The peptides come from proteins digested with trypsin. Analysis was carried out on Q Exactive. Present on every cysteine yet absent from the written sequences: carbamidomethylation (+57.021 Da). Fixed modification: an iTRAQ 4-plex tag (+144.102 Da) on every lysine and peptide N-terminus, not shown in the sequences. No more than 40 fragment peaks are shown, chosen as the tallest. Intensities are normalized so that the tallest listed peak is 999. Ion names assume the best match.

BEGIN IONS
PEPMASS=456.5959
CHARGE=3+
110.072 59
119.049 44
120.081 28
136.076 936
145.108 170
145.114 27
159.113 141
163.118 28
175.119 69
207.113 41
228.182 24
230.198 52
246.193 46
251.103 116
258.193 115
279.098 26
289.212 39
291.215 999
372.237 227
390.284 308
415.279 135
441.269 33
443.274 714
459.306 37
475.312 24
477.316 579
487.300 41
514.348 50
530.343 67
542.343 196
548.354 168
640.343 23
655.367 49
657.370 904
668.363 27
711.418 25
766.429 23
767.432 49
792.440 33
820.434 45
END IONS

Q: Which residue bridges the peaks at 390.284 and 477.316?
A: Taking the difference yields 87.032, in agreement with serine (S), residue mass 87.032.

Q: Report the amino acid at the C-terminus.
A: The residue is lysine (K).

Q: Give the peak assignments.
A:
291.215: y1
136.076: immonium Y
657.370: b5
443.274: b3
477.316: y3
390.284: y2
372.237: b2
542.343: b4
145.108: whole tag
548.354: y4
415.279: a3
251.103: internal DY-CO
258.193: b1
530.343: y4-H2O
230.198: a1
514.348: a4
820.434: b6
459.306: y3-H2O
792.440: a6
279.098: internal DY
711.418: y5
640.343: b5-NH3

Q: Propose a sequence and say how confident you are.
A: INAVDYASVK
Posterior probability: 99%

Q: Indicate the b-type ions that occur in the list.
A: b1, b2, b3, b4, b5 and b6.